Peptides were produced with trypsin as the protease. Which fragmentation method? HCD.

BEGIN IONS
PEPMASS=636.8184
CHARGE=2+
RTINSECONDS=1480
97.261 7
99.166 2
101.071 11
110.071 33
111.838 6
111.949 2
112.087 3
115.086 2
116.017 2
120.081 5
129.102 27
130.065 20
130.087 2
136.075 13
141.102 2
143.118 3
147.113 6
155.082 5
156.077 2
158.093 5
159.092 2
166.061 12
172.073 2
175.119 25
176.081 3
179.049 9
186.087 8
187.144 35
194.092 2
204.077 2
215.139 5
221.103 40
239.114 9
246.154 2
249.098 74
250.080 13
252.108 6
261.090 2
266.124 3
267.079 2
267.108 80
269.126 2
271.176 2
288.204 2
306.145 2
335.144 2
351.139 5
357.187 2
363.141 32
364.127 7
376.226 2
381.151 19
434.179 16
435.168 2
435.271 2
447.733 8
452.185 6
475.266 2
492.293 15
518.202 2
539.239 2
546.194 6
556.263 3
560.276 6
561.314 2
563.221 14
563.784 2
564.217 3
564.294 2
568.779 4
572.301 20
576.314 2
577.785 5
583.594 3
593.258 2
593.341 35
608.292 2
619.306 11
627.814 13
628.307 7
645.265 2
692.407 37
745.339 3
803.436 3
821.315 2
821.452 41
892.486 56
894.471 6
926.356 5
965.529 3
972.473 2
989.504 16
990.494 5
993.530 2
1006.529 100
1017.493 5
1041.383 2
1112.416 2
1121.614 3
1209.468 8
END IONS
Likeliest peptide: none found
Precursor neutral mass: 1271.622 Da